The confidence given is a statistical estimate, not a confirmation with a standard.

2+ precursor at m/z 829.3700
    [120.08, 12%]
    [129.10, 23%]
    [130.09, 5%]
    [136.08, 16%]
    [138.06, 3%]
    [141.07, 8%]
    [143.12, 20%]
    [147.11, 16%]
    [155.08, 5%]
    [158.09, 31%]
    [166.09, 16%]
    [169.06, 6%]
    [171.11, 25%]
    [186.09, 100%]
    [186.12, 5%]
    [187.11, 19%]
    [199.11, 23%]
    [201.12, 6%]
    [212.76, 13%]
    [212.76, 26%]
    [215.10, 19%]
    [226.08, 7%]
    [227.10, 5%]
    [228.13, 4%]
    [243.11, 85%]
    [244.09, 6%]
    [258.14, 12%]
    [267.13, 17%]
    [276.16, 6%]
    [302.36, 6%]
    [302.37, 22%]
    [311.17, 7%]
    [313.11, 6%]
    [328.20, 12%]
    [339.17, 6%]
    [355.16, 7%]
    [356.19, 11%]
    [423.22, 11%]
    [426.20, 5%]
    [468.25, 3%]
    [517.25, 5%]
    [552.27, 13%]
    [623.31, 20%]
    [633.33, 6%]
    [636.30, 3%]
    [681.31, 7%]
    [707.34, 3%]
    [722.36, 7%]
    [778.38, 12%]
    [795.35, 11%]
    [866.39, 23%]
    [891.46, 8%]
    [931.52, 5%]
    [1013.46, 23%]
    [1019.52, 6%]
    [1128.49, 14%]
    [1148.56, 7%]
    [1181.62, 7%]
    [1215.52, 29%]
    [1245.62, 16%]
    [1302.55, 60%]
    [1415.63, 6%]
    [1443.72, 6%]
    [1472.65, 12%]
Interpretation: NAGLSSDFANEEFEK
ID confidence: 99%
Mods: none
Molecular formula: C71H104N18O28
Theoretical neutral mass: 1656.7267 Da
Explained intensity: 64%
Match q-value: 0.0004
Observed mass: 1656.725 Da
Order not shown by the fragments: N1-A2
Annotated peaks:
    [120.08, 12%] "imm F"
    [129.10, 23%] "y(1)-H2O"
    [130.09, 5%] "y(1)-NH3"
    [136.08, 16%] "n/a"
    [138.06, 3%] "n/a"
    [141.07, 8%] "n/a"
    [143.12, 20%] "int(GL-CO)"
    [147.11, 16%] "y(1)"
    [155.08, 5%] "n/a"
    [158.09, 31%] "a(2)"
    [166.09, 16%] "n/a"
    [169.06, 6%] "b(2)-NH3"
    [171.11, 25%] "int(GL)"
    [186.09, 100%] "b(2)"
    [186.12, 5%] "n/a"
    [187.11, 19%] "n/a"
    [199.11, 23%] "n/a"
    [201.12, 6%] "int(LS)"
    [212.76, 13%] "n/a"
    [212.76, 26%] "n/a"
    [215.10, 19%] "n/a"
    [226.08, 7%] "b(3)-NH3"
    [227.10, 5%] "n/a"
    [228.13, 4%] "n/a"
    [243.11, 85%] "b(3)"
    [244.09, 6%] "int(NE)"
    [258.14, 12%] "y(2)-H2O"
    [267.13, 17%] "n/a"
    [276.16, 6%] "y(2)"
    [302.36, 6%] "n/a"
    [302.37, 22%] "n/a"
    [311.17, 7%] "n/a"
    [313.11, 6%] "n/a"
    [328.20, 12%] "a(4)"
    [339.17, 6%] "b(4)-NH3"
    [355.16, 7%] "n/a"
    [356.19, 11%] "b(4)"
    [423.22, 11%] "y(3)"
    [426.20, 5%] "b(5)-NH3"
    [468.25, 3%] "n/a"
    [517.25, 5%] "n/a"
    [552.27, 13%] "y(4)"
    [623.31, 20%] "n/a"
    [633.33, 6%] "n/a"
    [636.30, 3%] "n/a"
    [681.31, 7%] "y(5)"
    [707.34, 3%] "n/a"
    [722.36, 7%] "n/a"
    [778.38, 12%] "n/a"
    [795.35, 11%] "y(6)"
    [866.39, 23%] "y(7)"
    [891.46, 8%] "n/a"
    [931.52, 5%] "n/a"
    [1013.46, 23%] "y(8)"
    [1019.52, 6%] "n/a"
    [1128.49, 14%] "y(9)"
    [1148.56, 7%] "n/a"
    [1181.62, 7%] "n/a"
    [1215.52, 29%] "y(10)"
    [1245.62, 16%] "n/a"
    [1302.55, 60%] "y(11)"
    [1415.63, 6%] "y(12)"
    [1443.72, 6%] "n/a"
    [1472.65, 12%] "y(13)"

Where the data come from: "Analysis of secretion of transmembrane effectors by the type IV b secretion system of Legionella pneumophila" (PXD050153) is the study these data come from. The sample analysed here came from Legionella pneumophila. The enzyme used for digestion was trypsin. Spectra from Q Exactive, fragmentation method HCD.